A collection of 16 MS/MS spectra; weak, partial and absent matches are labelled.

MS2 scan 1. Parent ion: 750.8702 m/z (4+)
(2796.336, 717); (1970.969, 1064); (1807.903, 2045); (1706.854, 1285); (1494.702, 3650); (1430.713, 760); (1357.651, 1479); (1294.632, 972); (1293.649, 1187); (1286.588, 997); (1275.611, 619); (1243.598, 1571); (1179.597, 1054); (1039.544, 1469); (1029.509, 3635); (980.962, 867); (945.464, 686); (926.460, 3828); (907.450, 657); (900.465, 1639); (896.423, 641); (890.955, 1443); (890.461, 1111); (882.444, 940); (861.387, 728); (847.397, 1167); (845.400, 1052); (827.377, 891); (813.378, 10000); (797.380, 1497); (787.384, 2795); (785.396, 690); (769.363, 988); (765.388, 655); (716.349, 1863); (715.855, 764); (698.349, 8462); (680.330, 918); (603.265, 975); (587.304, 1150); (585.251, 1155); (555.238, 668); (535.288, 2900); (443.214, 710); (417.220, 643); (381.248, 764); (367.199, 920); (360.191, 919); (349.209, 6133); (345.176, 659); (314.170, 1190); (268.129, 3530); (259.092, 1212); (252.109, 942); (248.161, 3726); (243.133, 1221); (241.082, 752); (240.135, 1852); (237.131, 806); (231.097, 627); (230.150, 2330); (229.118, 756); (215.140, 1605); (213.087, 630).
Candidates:
  ALEETKDLEYTIVHNGM[+15.9949]LLDYWTTK isolated at M+1 (99%)
PTMs: oxidation on M17 | Species: Verticillium dahliae
Assignments: 213.087 internal ET-H2O; 215.140 internal TI; 229.118 internal DL; 230.150 y2-H2O+; 231.097 internal ET; 241.082 internal EE-H2O; 243.133 internal LE; 248.161 y2+; 252.109 internal HN; 259.092 internal EE; 314.170 b3+; 345.176 internal TKD; 349.209 y3+; 443.214 b4+; 535.288 y4+; 680.330 y5-H2O+; 698.349 y5+; 765.388 y13-CH4SO++; 769.363 b7-H2O+; 787.384 b7+; 797.380 y13++; 813.378 y6+; 882.444 b8-H2O+; 900.465 b8+; 907.450 b16++; 926.460 y7+; 980.962 b17++; 1029.509 b9+; 1039.544 y8+; 1179.597 y10-CH4SO+; 1243.598 y10+; 1275.611 b11-H2O+; 1293.649 y11-CH4SO+; 1357.651 y11+; 1430.713 y12-CH4SO+; 1494.702 y12+; 1706.854 y14+; 1807.903 y15+; 1970.969 y16+

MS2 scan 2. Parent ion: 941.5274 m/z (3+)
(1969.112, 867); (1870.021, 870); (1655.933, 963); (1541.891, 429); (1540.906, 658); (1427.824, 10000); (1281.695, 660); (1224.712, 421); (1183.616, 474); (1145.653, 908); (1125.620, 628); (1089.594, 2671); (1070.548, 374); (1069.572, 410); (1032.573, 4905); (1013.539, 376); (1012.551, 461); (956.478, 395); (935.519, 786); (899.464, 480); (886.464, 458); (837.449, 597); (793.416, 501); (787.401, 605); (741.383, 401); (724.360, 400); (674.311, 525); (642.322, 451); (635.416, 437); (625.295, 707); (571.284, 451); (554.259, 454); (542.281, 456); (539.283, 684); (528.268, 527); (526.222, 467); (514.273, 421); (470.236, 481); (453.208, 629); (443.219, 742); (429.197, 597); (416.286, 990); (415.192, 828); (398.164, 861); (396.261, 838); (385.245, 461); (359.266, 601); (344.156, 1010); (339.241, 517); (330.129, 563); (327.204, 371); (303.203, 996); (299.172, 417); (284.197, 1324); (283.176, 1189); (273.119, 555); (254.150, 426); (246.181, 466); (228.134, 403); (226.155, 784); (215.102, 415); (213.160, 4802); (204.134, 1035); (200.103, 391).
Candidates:
  IVATGNAQVVDVDIPK[+57.0215]LPANDYILVK (70%)
Assignments: 200.103 internal AQ; 213.160 b2+; 215.102 internal VD; 228.134 internal QV; 246.181 y2+; 273.119 internal TGN; 283.176 internal PK[+57.0215]; 284.197 b3+; 299.172 internal AQV; 327.204 internal QVV; 330.129 internal DVD; 344.156 internal ATGN; 359.266 y3+; 385.245 b4+; 396.261 internal IPK[+57.0215]; 429.197 internal VDVD; 539.283 b6-NH3+; 635.416 y5+; 674.311 internal PANDYI; 837.449 b9-NH3+; 935.519 y8+; 1032.573 y9+; 1125.620 y20-NH3++; 1145.653 y10+; 1427.824 y12+; 1540.906 y13+; 1655.933 y14+; 1870.021 y16+; 1969.112 y17+

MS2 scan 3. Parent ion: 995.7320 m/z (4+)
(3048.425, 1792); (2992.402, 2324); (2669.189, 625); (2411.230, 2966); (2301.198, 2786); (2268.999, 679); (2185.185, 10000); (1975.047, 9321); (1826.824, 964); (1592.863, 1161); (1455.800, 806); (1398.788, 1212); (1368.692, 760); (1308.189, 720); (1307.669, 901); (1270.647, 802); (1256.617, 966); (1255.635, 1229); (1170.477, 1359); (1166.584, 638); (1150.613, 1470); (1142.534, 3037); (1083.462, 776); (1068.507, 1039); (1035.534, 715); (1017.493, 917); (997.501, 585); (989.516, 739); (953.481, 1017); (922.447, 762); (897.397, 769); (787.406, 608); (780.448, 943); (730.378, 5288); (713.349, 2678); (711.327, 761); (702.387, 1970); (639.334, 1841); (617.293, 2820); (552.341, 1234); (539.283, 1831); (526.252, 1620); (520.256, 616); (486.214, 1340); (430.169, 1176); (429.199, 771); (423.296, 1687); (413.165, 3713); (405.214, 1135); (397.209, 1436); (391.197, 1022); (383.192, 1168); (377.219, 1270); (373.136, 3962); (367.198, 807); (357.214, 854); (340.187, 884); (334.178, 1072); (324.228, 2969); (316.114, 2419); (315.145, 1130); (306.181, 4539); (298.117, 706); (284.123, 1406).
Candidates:
  GEELFTGVVPILVELDGDVNGHK[+58.0055]FSVSGEGEGDATYGK (35%)
Assignments: 316.114 b3+; 367.198 y3+; 429.199 b4+; 539.283 y5+; 711.327 y7+; 897.397 y9+; 1083.462 y11+; 1170.477 y12+; 1826.824 y17+; 2268.999 y22+; 3048.425 y29+

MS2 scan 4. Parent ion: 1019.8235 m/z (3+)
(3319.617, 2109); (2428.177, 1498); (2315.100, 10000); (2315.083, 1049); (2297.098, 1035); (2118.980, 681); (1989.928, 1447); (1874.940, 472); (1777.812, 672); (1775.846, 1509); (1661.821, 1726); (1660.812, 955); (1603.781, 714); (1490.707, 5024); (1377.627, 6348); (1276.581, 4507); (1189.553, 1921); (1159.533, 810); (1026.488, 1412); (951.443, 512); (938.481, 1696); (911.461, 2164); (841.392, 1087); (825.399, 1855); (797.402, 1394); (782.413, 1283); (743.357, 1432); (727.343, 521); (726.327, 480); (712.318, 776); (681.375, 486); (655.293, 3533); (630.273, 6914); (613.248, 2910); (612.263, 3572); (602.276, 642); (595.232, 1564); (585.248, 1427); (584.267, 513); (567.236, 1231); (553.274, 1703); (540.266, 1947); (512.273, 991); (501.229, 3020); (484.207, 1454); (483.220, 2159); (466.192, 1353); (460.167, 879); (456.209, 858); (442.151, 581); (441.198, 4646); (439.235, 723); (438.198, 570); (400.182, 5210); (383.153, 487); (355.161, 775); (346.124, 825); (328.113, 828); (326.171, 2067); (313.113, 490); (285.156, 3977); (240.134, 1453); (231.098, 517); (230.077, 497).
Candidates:
  [+57.0215]-LNDTEIPVEDVDGLLTSYDETKNTYR (75%)
Assignments: 230.077 internal ND; 231.098 internal TE; 285.156 b2+; 326.171 internal PVE; 328.113 internal DTE-H2O; 346.124 internal DTE; 383.153 b3-NH3+; 400.182 b3+; 439.235 y3+; 441.198 internal PVED; 460.167 internal NDTE; 483.220 b4-H2O+; 484.207 b4-NH3+; 501.229 b4+; 540.266 internal PVEDV; 553.274 y4+; 602.276 a5+; 612.263 b5-H2O+; 613.248 b5-NH3+; 630.273 b5+; 655.293 internal PVEDVD; 681.375 y5+; 726.327 b6-NH3+; 743.357 b6+; 782.413 y6+; 911.461 y7+; 1026.488 y8+; 1189.553 y9+; 1276.581 y10+; 1377.627 y11+; 1490.707 y12+; 1603.781 y13+; 1660.812 y14+; 1661.821 y14+ isotope; 1775.846 y15+; 1874.940 y16+; 1989.928 y17+; 2118.980 y18+; 2297.098 y20-H2O+; 2315.100 y20+; 2428.177 y21+

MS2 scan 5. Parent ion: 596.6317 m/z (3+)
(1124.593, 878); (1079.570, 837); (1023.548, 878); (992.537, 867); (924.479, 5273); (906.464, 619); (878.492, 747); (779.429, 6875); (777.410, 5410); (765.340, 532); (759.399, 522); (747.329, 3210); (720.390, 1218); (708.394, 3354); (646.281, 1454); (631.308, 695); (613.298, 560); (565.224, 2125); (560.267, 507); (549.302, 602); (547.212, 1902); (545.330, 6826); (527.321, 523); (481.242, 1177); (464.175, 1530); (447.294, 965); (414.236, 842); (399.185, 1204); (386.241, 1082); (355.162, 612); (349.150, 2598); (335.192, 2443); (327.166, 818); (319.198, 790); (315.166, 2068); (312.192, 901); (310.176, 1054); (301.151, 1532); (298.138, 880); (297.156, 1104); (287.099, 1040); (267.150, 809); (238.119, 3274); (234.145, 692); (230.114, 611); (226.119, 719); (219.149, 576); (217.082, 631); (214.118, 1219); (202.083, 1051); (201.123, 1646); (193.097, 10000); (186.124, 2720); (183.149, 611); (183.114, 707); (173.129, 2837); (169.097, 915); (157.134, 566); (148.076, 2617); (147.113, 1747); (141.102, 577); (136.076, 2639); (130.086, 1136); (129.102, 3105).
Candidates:
  [+57.0215]-YQDTVTVFGGTDKTAK (75%)
Assignments: 129.102 y1-H2O+; 130.086 y1-NH3+; 136.076 imm(Y); 147.113 y1+; 193.097 a1+; 201.123 y2-NH3+; 217.082 internal DT; 319.198 y3+; 349.150 b2+; 447.294 y4+; 464.175 b3+; 547.212 b4-H2O+; 565.224 b4+; 646.281 b5-H2O+; 720.390 y7+; 747.329 b6-H2O+; 759.399 y8-H2O+; 765.340 b6+; 777.410 y8+; 906.464 y9-H2O+; 924.479 y9+; 1023.548 y10+; 1124.593 y11+

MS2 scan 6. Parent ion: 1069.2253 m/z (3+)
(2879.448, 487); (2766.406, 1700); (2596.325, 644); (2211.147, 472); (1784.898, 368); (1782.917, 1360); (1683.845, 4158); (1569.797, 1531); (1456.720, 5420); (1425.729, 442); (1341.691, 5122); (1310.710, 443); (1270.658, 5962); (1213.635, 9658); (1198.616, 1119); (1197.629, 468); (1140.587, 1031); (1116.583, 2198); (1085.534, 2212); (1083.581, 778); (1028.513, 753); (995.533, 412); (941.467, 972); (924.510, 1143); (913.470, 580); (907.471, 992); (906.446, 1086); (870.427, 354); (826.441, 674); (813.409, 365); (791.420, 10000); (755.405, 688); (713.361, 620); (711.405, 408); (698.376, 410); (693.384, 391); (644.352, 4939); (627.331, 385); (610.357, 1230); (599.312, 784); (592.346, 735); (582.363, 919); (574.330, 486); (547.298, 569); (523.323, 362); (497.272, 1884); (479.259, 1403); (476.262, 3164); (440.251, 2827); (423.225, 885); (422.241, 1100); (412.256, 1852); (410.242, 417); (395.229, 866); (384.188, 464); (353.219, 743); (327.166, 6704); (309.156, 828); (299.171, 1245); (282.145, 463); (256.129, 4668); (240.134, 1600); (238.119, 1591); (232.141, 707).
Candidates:
  SPAALGLTNVAGGEK[+57.0215]VNIDAGPPLDFPAPFGR (50%)
  SPAALGLTNVAGGE[+57.0215]KVNIDAGPPLDFPAPFGR (20%)
The site of the modification is ambiguous.
Assignments for the leading candidate: 232.141 y2+; 238.119 b3-H2O+; 240.134 internal PAA; 256.129 b3+; 299.171 a4+; 309.156 b4-H2O+; 327.166 b4+; 353.219 internal PAAL; 410.242 internal PAALG; 412.256 a5+; 422.241 b5-H2O+; 423.225 internal PPLD; 440.251 b5+; 476.262 y4+; 479.259 b6-H2O+; 497.272 b6+; 523.323 internal PAALGL; 547.298 y5+; 582.363 a7+; 592.346 b7-H2O+; 610.357 b7+; 627.331 y6-NH3+; 644.352 y6+; 711.405 b8+; 791.420 y7+; 906.446 y8+; 924.510 b10+; 1116.583 y10+; 1213.635 y11+; 1270.658 y12+; 1341.691 y13+; 1456.720 y14+; 1569.797 y15+; 1683.845 y16+; 1782.917 y17+; 2596.325 y25+; 2766.406 y27+

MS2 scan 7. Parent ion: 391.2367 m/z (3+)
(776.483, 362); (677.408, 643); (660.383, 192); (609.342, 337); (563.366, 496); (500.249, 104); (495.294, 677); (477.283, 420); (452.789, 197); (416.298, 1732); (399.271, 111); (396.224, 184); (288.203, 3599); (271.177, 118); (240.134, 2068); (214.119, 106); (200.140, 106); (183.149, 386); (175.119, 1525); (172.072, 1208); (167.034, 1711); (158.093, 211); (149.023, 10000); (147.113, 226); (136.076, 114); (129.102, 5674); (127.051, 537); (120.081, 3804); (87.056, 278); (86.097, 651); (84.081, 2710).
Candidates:
  N[-17.0265]GIKVNFKIR (45%)
Assignments: 84.081 imm(K-NH3); 86.097 imm(L/I); 87.056 imm(N); 120.081 imm(F); 127.051 a2+; 158.093 y1-NH3+; 175.119 y1+; 200.140 y3-NH3++; 214.119 internal VN; 240.134 a3+; 271.177 y2-NH3+; 288.203 y2+; 396.224 b4+; 399.271 y3-NH3+; 416.298 y3+; 452.789 y7++; 477.283 b5-H2O+; 495.294 b5+; 563.366 y4+; 609.342 b6+; 660.383 y5-NH3+; 677.408 y5+; 776.483 y6+

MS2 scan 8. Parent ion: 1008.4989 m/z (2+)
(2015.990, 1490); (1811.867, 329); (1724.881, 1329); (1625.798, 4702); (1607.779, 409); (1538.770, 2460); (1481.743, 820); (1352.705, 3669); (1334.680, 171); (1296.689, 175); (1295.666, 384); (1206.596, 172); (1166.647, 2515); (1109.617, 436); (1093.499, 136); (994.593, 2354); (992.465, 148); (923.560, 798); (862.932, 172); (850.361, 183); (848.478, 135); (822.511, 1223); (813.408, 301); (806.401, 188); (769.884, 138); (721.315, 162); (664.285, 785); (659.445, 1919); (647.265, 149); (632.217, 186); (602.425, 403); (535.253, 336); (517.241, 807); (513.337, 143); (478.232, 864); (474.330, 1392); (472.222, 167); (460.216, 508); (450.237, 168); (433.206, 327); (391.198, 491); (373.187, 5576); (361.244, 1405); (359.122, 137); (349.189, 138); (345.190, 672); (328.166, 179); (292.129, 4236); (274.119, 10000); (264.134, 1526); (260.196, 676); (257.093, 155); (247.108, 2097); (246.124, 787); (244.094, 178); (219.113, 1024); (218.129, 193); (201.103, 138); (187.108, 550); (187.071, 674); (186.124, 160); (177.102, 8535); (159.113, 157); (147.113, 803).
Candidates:
  [+57.0215]-FSVSGEGEGDATYGKLTLK (60%)
Assignments: 147.113 y1+; 159.113 internal SV-CO; 177.102 a1+; 186.124 internal GK; 187.071 internal GE; 187.108 internal SV; 244.094 internal GEG; 260.196 y2+; 264.134 a2+; 274.119 b2-H2O+; 292.129 b2+; 349.189 internal YGK; 359.122 internal GEGD; 361.244 y3+; 373.187 b3-H2O+; 391.198 b3+; 450.237 a4+; 460.216 b4-H2O+; 474.330 y4+; 478.232 b4+; 517.241 b5-H2O+; 535.253 b5+; 602.425 y5+; 659.445 y6+; 664.285 b6+; 721.315 b7+; 769.884 y15++; 813.408 y16++; 822.511 y7+; 850.361 b8+; 862.932 y17++; 923.560 y8+; 994.593 y9+; 1109.617 y10+; 1166.647 y11+; 1295.666 y12+; 1334.680 y13-H2O+; 1352.705 y13+; 1481.743 y14+; 1538.770 y15+; 1607.779 y16-H2O+; 1625.798 y16+; 1724.881 y17+; 2015.990 precursor+

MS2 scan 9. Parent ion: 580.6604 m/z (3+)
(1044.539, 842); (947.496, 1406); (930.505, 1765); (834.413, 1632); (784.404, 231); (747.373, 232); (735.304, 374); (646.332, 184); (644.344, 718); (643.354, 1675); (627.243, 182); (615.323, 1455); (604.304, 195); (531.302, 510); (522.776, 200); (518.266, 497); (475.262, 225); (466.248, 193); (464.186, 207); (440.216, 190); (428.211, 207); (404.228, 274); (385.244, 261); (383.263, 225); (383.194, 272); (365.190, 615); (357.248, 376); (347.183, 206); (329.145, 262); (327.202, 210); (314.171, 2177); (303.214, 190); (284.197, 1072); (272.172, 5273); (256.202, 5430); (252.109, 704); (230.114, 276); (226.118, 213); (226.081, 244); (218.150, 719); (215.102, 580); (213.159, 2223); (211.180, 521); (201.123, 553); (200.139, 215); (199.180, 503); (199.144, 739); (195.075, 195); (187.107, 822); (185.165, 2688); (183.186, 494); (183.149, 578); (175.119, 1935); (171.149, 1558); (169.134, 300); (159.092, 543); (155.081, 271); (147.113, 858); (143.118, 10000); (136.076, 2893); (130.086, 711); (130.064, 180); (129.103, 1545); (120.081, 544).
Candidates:
  [+57.0215]-IIVVDVNPTKEAWAK (75%)
Assignments: 129.103 y1-H2O+; 130.086 y1-NH3+; 143.118 a1+; 147.113 y1+; 159.092 imm(W); 200.139 y2-H2O+; 201.123 y2-NH3+; 218.150 y2+; 256.202 a2+; 284.197 b2+; 314.171 internal VVD; 327.202 internal PTK; 329.145 internal DVN; 383.263 b3+; 404.228 y3+; 428.211 internal VDVN; 475.262 y4+; 522.776 y9++; 604.304 y5+; 930.505 y8+; 1044.539 y9+

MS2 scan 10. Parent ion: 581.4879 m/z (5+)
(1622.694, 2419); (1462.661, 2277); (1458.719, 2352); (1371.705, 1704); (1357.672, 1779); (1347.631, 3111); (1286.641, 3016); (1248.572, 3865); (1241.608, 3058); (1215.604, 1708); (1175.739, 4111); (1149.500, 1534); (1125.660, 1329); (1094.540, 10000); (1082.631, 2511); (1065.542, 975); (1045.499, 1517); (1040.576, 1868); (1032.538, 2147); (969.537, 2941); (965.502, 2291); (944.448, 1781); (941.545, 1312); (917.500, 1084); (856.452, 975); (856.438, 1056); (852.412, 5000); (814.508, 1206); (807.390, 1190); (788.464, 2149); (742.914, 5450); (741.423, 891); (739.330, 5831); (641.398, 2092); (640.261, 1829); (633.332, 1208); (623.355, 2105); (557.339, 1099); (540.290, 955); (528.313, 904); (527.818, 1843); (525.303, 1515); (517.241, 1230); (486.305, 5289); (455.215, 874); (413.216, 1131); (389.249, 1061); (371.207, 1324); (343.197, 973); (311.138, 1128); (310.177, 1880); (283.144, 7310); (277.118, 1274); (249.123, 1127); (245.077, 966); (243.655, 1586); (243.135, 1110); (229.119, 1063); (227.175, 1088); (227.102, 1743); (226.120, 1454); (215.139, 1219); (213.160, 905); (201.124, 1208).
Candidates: unidentified

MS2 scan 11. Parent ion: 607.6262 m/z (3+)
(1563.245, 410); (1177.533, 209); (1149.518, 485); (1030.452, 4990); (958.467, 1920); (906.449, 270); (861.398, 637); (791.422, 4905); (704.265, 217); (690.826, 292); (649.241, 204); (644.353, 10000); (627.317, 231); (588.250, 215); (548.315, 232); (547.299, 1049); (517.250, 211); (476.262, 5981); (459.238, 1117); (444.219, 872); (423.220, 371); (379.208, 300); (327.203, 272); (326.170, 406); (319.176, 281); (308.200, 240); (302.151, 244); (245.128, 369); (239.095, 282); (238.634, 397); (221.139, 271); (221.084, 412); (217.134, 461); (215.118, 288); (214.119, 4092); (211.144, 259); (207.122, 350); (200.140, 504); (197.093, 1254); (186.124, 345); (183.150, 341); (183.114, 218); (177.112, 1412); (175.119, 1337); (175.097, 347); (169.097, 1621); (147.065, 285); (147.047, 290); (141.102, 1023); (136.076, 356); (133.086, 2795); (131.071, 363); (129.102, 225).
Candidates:
  VNIDAGPPLDFPAPFGR plus a calcium ion in place of two protons (+37.947 Da), site not determined (90%)
Assignments: 141.102 internal PA-CO; 169.097 internal PA; 175.119 y1+; 183.150 internal PL-CO; 186.124 a2+; 197.093 b2-NH3+; 211.144 internal PL; 214.119 b2+; 217.134 internal FP-CO; 238.634 y4++; 245.128 internal FP; 302.151 internal PFG; 326.170 internal PLD; 327.203 b3+; 379.208 y3+; 459.238 y4-NH3+; 476.262 y4+; 547.299 y5+; 627.317 y6-NH3+; 644.353 y6+; 791.422 y7+; 861.398 y16++; 906.449 y8+; 1030.452 b10+; 1177.533 b11+

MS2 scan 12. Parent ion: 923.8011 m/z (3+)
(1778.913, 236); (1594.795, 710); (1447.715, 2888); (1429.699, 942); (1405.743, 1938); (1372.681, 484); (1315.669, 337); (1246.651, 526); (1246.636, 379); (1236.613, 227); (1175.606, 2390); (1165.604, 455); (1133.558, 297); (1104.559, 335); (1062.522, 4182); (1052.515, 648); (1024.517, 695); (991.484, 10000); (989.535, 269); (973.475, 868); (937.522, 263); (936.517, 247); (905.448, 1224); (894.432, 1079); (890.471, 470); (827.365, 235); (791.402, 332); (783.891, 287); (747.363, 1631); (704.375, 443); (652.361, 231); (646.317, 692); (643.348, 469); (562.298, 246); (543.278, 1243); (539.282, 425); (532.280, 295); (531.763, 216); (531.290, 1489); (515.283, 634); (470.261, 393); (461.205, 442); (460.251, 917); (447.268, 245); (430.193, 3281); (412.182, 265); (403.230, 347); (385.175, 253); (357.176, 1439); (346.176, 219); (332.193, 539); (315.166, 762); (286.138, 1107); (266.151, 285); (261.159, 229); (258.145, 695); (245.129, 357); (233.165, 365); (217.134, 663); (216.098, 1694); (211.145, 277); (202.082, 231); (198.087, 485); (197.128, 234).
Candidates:
  [+57.0215]-TGVDIPIHVDAASGGFIAPFTDAGAGGAK (75%)
Assignments: 198.087 b2-H2O+; 202.082 internal SGG; 211.145 internal IP; 216.098 b2+; 217.134 internal PF-CO; 233.165 internal FI-CO; 245.129 internal PF; 258.145 y3-NH3+; 261.159 internal FI; 266.151 y7++; 286.138 internal VDA; 315.166 b3+; 332.193 y4+; 346.176 internal PFT; 357.176 internal VDAA; 403.230 y5+; 412.182 b4-H2O+; 430.193 b4+; 447.268 internal PIHV; 460.251 y6+; 461.205 internal PFTD; 515.283 a5+; 531.290 y7+; 531.763 y12++; 543.278 b5+; 562.298 internal PIHVD; 646.317 y8+; 747.363 y9+; 890.471 b8+; 894.432 y10+; 973.475 y11-H2O+; 989.535 b9+; 991.484 y11+; 1062.522 y12+; 1104.559 b10+; 1175.606 b11+; 1246.636 b12+; 1315.669 b13-H2O+; 1372.681 b14-H2O+; 1429.699 b15-H2O+; 1447.715 b15+; 1594.795 b16+; 1778.913 b18+

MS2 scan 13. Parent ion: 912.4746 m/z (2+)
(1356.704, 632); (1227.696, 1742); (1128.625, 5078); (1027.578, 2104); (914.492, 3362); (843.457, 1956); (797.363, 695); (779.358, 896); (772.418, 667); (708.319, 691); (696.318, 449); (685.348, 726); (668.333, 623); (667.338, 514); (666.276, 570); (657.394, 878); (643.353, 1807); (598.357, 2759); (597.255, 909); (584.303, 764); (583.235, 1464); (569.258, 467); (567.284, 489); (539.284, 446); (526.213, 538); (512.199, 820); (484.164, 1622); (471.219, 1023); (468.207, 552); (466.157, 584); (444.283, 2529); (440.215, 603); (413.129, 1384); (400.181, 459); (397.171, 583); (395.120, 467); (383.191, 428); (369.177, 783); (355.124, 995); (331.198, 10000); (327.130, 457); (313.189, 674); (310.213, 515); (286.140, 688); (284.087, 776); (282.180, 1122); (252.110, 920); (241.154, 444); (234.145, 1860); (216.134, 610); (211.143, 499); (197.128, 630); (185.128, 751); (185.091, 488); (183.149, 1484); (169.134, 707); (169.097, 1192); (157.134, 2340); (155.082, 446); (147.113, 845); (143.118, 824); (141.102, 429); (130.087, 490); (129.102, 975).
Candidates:
  AIN[-17.0265]GEEVTLAADNVLPSK (70%)
Assignments: 129.102 y1-H2O+; 130.087 y1-NH3+; 147.113 y1+; 157.134 a2+; 183.149 internal LP-CO; 185.091 internal PS; 185.128 b2+; 211.143 internal LP; 216.134 y2-H2O+; 234.145 y2+; 284.087 internal N[-17.0265]GE; 310.213 internal VLP; 313.189 y3-H2O+; 331.198 y3+; 397.171 internal IN[-17.0265]GE; 400.181 internal ADNV; 413.129 internal N[-17.0265]GEE; 440.215 a5+; 444.283 y4+; 468.207 b5+; 569.258 a6+; 597.255 b6+; 657.394 y6+; 696.318 b7+; 772.418 y7+; 779.358 b8-H2O+; 797.363 b8+; 843.457 y8+; 914.492 y9+; 1027.578 y10+; 1128.625 y11+; 1227.696 y12+

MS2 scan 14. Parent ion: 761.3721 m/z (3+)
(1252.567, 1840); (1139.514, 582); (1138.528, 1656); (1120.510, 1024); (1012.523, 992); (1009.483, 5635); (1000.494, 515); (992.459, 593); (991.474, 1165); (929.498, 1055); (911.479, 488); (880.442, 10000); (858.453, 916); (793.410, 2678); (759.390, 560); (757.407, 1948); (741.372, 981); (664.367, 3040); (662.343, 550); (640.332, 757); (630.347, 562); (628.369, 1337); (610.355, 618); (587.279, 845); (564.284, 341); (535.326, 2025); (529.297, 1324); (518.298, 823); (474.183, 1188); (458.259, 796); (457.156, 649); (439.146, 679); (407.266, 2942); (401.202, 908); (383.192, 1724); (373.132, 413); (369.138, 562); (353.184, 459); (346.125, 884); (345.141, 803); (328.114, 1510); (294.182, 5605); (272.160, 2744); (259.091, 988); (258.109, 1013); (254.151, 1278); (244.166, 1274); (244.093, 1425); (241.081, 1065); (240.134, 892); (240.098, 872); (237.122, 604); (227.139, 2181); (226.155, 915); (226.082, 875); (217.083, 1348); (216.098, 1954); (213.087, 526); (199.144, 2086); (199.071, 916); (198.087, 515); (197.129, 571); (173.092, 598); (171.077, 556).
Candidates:
  [+57.0215]-LTEKVETATNEESEEQLFK (75%)
Assignments: 173.092 internal TA; 198.087 internal TN-H2O; 199.071 internal ES-H2O; 216.098 internal TN; 217.083 internal ES; 226.082 internal NE-H2O; 240.098 internal EQ-H2O; 241.081 internal EE-H2O; 244.093 internal NE; 244.166 a2+; 254.151 b2-H2O+; 258.109 internal EQ; 259.091 internal EE; 272.160 b2+; 294.182 y2+; 328.114 internal EES-H2O; 345.141 internal TNE; 346.125 internal EES; 383.192 b3-H2O+; 401.202 b3+; 407.266 y3+; 458.259 internal TEKV; 474.183 internal TNEE; 518.298 y4-NH3+; 529.297 b4+; 535.326 y4+; 564.284 b10-NH3++; 610.355 b5-H2O+; 628.369 b5+; 664.367 y5+; 757.407 b6+; 793.410 y6+; 858.453 b7+; 880.442 y7+; 911.479 b8-H2O+; 929.498 b8+; 991.474 y8-H2O+; 992.459 y8-NH3+; 1009.483 y8+; 1012.523 b9-H2O+; 1120.510 y9-H2O+; 1138.528 y9+; 1252.567 y10+

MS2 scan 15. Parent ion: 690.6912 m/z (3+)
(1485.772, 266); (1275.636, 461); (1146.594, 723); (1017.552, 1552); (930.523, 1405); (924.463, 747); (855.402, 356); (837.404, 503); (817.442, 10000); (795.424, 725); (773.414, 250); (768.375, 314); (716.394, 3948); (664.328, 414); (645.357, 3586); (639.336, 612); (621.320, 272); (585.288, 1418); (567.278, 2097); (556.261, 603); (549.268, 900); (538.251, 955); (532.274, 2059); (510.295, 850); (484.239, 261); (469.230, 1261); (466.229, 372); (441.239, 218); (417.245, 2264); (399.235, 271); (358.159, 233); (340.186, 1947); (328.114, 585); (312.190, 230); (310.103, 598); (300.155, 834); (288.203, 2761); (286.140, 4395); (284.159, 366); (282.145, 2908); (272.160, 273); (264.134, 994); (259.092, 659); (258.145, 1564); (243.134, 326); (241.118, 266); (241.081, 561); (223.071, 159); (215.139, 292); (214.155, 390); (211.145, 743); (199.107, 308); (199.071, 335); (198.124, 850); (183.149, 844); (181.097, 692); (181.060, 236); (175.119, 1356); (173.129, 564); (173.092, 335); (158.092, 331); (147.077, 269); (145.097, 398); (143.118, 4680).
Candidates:
  [+57.0215]-IDPTTPLEESITALDEIR (70%)
Assignments: 143.118 a1+; 145.097 internal TA-CO; 158.092 y1-NH3+; 173.092 internal TA; 175.119 y1+; 181.097 internal PT-H2O; 183.149 internal PL-CO; 199.107 internal PT; 211.145 internal PL; 215.139 internal IT; 241.081 internal EE-H2O; 243.134 internal LE; 258.145 a2+; 259.092 internal EE; 282.145 internal PTT-H2O; 286.140 b2+; 288.203 y2+; 300.155 internal PTT; 312.190 internal TPL; 340.186 internal PLE; 358.159 internal LDE; 399.235 y3-H2O+; 417.245 y3+; 466.229 b4-H2O+; 469.230 internal PLEE; 484.239 b4+; 510.295 internal PTTPL; 532.274 y4+; 556.261 internal PLEES; 567.278 b5-H2O+; 585.288 b5+; 639.336 internal PTTPLE; 645.357 y5+; 664.328 b6-H2O+; 716.394 y6+; 795.424 b7+; 817.442 y7+; 924.463 b8+; 930.523 y8+; 1017.552 y9+; 1146.594 y10+; 1275.636 y11+; 1485.772 y13+

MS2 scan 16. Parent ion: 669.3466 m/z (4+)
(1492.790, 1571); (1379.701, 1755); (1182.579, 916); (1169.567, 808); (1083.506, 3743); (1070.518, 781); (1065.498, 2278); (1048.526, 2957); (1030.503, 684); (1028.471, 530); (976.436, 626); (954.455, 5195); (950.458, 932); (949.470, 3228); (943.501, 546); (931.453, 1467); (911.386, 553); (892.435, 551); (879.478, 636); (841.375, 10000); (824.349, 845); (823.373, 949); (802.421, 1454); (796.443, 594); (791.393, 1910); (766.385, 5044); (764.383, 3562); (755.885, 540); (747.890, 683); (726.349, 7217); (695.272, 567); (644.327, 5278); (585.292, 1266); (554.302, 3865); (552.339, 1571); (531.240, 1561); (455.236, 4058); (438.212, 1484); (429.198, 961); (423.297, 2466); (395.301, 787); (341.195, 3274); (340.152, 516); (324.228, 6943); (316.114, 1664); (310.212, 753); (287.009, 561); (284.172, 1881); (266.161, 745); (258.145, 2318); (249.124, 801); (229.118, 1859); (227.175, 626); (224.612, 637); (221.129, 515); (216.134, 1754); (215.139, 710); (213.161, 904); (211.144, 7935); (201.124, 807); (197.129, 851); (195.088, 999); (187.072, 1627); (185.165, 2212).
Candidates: unassigned

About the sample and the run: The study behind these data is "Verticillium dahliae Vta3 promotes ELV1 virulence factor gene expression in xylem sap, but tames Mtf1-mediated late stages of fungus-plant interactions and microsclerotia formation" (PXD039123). The sample was sourced from Verticillium dahliae JR2. The study examines how the transcription factor Vta3 of the tomato wilt fungus Verticillium dahliae controls virulence genes and the regulator Mtf1. For proteomics, GFP-Trap pull-downs from the wild type, a free-GFP strain and a Vta3-GFP strain tested whether Mtf1 co-purifies with Vta3. The proteins were cleaved with trypsin. MS instrument: Q Exactive HF. Note that fragments of known charge are reported as if singly charged.